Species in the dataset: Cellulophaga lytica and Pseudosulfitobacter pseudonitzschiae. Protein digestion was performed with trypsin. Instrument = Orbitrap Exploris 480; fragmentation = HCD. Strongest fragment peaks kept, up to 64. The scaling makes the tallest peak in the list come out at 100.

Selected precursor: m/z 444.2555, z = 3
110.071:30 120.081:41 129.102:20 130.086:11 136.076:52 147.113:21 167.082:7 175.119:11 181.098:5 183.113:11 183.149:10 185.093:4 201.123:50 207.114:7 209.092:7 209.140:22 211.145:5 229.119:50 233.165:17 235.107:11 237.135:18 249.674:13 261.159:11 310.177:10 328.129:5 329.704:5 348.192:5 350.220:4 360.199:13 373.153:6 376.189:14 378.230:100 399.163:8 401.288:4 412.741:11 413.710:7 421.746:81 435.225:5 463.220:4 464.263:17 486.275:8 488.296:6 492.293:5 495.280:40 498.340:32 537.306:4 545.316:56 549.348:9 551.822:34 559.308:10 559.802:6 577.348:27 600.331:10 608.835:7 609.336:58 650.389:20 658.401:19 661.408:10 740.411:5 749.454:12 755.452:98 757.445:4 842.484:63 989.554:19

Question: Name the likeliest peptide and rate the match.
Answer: IDLFSPIGKGQR (near certain, 99%)

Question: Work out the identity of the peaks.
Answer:
| m/z | ion |
|---|---|
| 120.081 | F immonium |
| 167.082 | int. SP-H2O |
| 175.119 | y1 |
| 183.149 | int. PI-CO |
| 185.093 | int. SP |
| 201.123 | a2 |
| 207.114 | int. FS-CO |
| 211.145 | int. PI |
| 229.119 | b2 |
| 233.165 | int. LF-CO |
| 235.107 | int. FS |
| 261.159 | int. LF |
| 329.704 | y6²⁺ |
| 348.192 | int. LFS |
| 360.199 | y3 |
| 376.189 | int. DLF |
| 378.230 | y7²⁺ |
| 412.741 | y8-H2O²⁺ |
| 421.746 | y8²⁺ |
| 463.220 | int. DLFS |
| 488.296 | y4 |
| 495.280 | y9²⁺ |
| 545.316 | y5 |
| 551.822 | y10²⁺ |
| 600.331 | y11-H2O²⁺ |
| 609.336 | y11²⁺ |
| 658.401 | y6 |
| 755.452 | y7 |
| 842.484 | y8 |
| 989.554 | y9 |

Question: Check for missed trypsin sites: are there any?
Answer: It contains 1, located after K9.

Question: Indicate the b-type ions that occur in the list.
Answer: b2.